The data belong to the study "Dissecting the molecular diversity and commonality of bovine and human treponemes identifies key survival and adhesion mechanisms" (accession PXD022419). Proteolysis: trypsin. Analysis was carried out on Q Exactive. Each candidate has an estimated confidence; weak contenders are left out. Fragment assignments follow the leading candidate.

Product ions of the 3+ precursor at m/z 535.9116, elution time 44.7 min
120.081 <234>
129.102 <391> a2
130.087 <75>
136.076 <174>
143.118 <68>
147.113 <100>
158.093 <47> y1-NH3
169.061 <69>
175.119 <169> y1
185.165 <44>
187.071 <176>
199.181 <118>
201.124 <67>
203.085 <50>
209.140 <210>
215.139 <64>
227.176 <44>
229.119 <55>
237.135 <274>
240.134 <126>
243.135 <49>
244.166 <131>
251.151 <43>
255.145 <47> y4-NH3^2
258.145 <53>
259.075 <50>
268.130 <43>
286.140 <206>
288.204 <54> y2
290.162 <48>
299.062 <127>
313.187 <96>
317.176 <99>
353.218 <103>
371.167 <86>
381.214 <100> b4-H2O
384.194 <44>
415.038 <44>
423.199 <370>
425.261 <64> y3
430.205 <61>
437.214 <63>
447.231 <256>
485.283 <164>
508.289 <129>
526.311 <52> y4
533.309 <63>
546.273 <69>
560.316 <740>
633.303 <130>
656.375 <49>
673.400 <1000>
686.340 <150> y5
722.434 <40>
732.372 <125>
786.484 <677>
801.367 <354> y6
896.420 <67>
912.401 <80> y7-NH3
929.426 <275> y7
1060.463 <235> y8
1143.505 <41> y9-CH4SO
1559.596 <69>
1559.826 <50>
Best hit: GVLEM[+15.9949]MQDC[+57.0215]THIR
Confidence: 95%
Mods: oxidation on M5 and carbamidomethylation on C9
Monoisotopic mass: 1604.7109 Da
Mass error: +1.3 ppm
Explained intensity: 22%
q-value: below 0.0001
Neutral mass: 1604.713 Da
Order taken from the database: G1-M5
Further peaks fit a co-eluting peptide: EGVILINTGR, 2+, precursor 536.31. Ions: 187.071 b2, 286.140 b3, 447.231 y4, 560.316 y5, 673.400 y6, 786.484 y7